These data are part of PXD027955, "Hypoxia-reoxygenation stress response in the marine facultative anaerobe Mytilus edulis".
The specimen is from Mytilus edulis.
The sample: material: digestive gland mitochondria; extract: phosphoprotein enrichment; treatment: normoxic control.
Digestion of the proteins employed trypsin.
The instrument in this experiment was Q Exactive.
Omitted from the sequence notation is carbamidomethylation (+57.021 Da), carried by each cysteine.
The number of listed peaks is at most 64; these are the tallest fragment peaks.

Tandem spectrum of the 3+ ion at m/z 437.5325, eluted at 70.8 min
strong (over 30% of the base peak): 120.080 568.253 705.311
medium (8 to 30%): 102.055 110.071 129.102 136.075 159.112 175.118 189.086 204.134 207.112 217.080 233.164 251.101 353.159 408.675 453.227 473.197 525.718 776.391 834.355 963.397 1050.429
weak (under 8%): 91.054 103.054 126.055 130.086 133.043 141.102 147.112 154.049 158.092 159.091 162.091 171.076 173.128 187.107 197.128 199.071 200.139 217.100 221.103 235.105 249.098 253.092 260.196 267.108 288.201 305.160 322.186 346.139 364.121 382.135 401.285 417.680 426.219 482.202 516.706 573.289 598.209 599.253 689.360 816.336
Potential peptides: {"IFSEEHDMFR": "almost certain, 99%"}
Modified residues: none | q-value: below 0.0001 | Measured neutral mass: 1309.576 Da
Peak identities: 175.12 y1, 322.19 y2, 453.23 y3, 568.25 y4, 705.31 y5, 353.16 y5^2, 834.36 y6, 417.68 y6^2, 963.40 y7, 482.20 y7^2, 1050.43 y8, 525.72 y8^2, 599.25 y9^2, 158.09 y1-NH3, 305.16 y2-NH3, 816.34 y6-H2O, 408.68 y6-H2O^2, 473.20 y7-H2O^2, 233.16 a2, 189.09 int(SE-CO), 199.07 int(SE-H2O), 207.11 int(FS-CO), 217.08 int(SE), 235.11 int(FS), 249.10 int(EH-H2O), 253.09 int(HD), 267.11 int(EH), 382.14 int(EHD), 102.06 immonium E, 110.07 immonium H, 120.08 immonium F